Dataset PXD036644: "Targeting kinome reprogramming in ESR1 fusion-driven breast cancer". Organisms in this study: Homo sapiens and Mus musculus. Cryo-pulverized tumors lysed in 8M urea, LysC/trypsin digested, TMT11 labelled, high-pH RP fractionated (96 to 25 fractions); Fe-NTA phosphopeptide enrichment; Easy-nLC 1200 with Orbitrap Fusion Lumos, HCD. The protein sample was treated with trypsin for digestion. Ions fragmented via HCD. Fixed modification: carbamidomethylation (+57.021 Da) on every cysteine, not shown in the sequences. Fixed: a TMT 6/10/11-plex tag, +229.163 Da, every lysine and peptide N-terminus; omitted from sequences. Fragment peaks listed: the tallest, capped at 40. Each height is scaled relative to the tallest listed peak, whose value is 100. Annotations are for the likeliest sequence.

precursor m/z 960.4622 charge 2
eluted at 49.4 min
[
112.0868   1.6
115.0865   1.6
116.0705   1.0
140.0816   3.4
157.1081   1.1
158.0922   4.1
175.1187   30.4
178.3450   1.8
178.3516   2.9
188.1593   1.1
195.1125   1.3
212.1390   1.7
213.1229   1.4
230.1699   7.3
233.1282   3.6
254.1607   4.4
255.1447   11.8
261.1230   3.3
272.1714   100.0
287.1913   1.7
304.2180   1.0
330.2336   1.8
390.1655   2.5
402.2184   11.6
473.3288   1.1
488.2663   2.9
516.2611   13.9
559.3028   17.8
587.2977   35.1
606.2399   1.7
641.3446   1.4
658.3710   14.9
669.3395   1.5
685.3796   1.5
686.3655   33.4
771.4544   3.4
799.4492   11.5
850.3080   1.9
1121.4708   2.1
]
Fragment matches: 175.1187 (y1); 272.1714 (y2); 1121.4708 (y9); 287.1913 (b1); 402.2184 (b2); 516.2611 (b3); 587.2977 (b4); 686.3655 (b5); 799.4492 (b6); 157.1081 (y1-H2O); 158.0922 (y1-NH3); 254.1607 (y2-H2O); 255.1447 (y2-NH3); 669.3395 (b5-NH3); 488.2663 (a3); 559.3028 (a4); 658.3710 (a5); 771.4544 (a6); 233.1282 (PY-CO internal); 261.1230 (PY internal); 390.1655 (PYE internal); 606.2399 (PYETD internal); 112.0868 (immonium R-NH3); 230.1699 (intact tag)
Assignment: GDNAVIPYETDEDPR
Conf.: very high, 99%
Modified residues: only the fixed ones; Monoisotopic mass: 1918.9111 Da; Share of listed intensity explained: 93%; Backbone bonds with an ion: 8 of 14; Neutral mass: 1918.910 Da; Residues whose order the peaks leave open: P7-D13